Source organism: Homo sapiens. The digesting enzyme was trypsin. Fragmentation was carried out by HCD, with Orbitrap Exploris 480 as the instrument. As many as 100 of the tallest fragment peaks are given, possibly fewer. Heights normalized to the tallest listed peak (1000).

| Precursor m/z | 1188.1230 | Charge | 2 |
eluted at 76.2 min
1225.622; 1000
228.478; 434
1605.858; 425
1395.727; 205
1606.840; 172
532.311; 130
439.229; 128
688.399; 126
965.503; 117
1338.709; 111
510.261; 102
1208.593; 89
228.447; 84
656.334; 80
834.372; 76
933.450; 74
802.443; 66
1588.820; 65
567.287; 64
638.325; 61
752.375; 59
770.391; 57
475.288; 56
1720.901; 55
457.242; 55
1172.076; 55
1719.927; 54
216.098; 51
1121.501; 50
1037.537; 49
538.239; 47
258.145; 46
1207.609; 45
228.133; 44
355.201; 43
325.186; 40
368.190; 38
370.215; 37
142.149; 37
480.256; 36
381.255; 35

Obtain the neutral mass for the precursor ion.
The value is 2374.231 Da, the product of (m/z − 1.00728) and 2.

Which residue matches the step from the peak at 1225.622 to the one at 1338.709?
gap=113.087; residue=leucine or isoleucine (L/I); residue mass=113.084

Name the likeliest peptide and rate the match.
SAGLGAAGANPLGLPYYNGVGTVQK - secure

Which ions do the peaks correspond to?
216.10 (b3), 228.13 (internal-VQ), 258.15 (y2-NH3), 325.19 (internal-NPL), 368.19 (b5-H2O), 439.23 (b6-H2O), 457.24 (b6), 475.29 (y4), 510.26 (b7-H2O), 532.31 (y5), 567.29 (b8-H2O), 638.33 (b9-H2O), 656.33 (b9), 688.40 (y7), 752.38 (b10-H2O), 802.44 (y8), 965.50 (y9), 1037.54 (b13), 1207.61 (y11-H2O), 1208.59 (y11-NH3), 1225.62 (y11), 1338.71 (y12), 1395.73 (y13), 1588.82 (y15-NH3), 1605.86 (y15), 1719.93 (y16)